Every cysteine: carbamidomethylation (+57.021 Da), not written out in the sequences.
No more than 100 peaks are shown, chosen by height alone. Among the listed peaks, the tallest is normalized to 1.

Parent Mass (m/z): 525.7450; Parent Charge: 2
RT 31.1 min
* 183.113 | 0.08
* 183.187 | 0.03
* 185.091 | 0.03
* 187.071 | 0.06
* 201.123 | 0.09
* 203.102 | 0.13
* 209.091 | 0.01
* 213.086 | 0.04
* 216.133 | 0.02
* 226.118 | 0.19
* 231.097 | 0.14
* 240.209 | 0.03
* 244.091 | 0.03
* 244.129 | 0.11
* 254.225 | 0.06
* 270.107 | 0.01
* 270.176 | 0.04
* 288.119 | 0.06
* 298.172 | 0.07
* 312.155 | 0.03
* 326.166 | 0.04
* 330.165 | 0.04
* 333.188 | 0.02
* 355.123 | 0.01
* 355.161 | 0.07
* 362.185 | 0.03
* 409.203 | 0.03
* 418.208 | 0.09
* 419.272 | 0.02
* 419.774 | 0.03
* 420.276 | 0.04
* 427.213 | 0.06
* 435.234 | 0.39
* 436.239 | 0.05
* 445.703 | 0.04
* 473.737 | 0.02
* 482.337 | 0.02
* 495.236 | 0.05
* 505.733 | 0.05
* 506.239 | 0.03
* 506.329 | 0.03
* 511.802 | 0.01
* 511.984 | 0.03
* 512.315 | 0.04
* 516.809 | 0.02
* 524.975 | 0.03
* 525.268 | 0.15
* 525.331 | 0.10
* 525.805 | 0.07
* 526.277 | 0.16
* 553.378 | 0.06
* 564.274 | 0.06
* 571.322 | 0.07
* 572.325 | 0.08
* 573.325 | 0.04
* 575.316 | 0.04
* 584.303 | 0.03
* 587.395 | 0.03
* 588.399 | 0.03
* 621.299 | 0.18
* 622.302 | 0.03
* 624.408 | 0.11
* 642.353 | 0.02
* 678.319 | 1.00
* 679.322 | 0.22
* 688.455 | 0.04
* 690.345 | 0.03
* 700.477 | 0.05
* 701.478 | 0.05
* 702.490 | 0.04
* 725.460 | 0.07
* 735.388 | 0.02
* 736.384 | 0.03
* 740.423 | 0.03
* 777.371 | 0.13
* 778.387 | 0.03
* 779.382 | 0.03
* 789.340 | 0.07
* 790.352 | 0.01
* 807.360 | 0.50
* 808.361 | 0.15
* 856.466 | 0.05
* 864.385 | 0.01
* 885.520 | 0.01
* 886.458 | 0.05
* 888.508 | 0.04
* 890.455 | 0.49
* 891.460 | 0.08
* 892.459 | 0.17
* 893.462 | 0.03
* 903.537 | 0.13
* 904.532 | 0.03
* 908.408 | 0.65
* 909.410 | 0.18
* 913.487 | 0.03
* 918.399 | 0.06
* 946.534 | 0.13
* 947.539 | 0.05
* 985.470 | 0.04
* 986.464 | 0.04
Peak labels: y6 678.319 | y8 908.408 | y7 807.360 | y3 435.234 | y6 isotope 679.322 | b2-H2O 226.118 | y8 isotope 909.410 | y5 621.299 | y7 isotope 808.361 | internal TE 231.097 | internal TE-CO 203.102 | b2 244.129 | y3-NH3 418.208 | b3-H2O 355.161 | internal TEG 288.119 | y4 564.274 | internal EG 187.071 | y3 isotope 436.239 | internal TE-H2O 213.086 | y8-H2O(2+) 445.703 | y5 isotope 622.302 | internal EGG 244.091 | a2 216.133 | internal TEG-H2O 270.107
Top candidate: [Carbamyl]-VTEGGEPYR [0.99]
Mods: carbamylation on the N-terminus
Precursor mass error: -2.2 ppm
Intensity explained: 51%
Protein match: Neutral alpha-glucosidase AB (GANAB, Q14697)
Location: 270-278
Species: Homo sapiens
Observed mass: 1049.475 Da
Order not fixed by the main ion series: P7-R9

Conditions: Biological source: Homo sapiens. Sample details: strain: BT-474; material: cultured breast cancer cells; extract: full proteome, hydrophilic strong anion exchange fractionation; fraction: 13. Enzyme used for proteolysis: trypsin. Precursor fragmentation: HCD.